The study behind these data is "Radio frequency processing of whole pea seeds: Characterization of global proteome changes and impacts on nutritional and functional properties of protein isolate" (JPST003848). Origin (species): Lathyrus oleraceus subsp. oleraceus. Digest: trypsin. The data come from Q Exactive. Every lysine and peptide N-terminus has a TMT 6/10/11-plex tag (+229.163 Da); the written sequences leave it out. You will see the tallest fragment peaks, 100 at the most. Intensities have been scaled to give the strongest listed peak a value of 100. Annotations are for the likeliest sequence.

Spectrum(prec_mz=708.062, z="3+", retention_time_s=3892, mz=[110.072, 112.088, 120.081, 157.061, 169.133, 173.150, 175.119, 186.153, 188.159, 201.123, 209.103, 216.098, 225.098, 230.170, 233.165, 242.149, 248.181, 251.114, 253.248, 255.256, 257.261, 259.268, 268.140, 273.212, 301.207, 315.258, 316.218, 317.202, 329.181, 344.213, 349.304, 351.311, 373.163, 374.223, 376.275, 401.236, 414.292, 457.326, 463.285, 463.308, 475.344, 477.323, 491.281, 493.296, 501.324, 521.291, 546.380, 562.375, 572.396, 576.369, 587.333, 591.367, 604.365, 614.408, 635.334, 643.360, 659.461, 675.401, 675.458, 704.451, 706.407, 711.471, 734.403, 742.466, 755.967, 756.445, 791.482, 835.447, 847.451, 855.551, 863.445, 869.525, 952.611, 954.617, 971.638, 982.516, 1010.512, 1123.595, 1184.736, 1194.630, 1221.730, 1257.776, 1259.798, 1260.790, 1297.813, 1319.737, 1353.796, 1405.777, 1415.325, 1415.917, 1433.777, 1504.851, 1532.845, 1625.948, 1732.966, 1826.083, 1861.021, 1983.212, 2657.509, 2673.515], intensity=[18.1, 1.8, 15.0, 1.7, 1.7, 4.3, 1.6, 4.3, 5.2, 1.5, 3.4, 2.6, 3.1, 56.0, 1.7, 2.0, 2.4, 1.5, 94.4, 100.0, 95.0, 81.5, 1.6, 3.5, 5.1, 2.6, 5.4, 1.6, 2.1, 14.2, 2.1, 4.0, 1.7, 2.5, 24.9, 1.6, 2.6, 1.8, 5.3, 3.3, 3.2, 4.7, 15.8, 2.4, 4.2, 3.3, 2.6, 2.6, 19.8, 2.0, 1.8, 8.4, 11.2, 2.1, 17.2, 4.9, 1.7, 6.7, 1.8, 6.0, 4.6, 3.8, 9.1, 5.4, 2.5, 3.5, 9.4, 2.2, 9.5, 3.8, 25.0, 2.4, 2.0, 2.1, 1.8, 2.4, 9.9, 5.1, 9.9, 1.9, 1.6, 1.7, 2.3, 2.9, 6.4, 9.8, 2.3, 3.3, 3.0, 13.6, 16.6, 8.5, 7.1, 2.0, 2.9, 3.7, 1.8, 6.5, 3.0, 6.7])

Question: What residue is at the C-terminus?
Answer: Lysine (K)

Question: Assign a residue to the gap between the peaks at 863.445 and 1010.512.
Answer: For a gap of 147.067, the match is phenylalanine (F), with residue mass 147.068.

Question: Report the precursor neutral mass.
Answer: 2121.164 Da, where the mass equals 3 times (m/z − 1.00728).

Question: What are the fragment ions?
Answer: imm H at 110.072, imm F at 120.081, tag ion at 230.170, b1 at 317.202, internal LNT at 329.181, y4-NH3(2+) at 344.213, b2 at 374.223, y1 at 376.275, y2 at 477.323, a3 at 493.296, b3 at 521.291, y3 at 591.367, b4 at 635.334, y4 at 704.451, a5 at 706.407, b5 at 734.403, y5 at 791.482, a6 at 835.447, b6 at 863.445, a7 at 982.516, b7 at 1010.512, b8 at 1123.595, b9 at 1194.630

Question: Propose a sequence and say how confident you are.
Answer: SGFNVEFLAHSLNTK
Match probability: 0.99
Also possible: none found

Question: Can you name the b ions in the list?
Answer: b1, b2, b3, b4, b5, b6, b7, b8 and b9.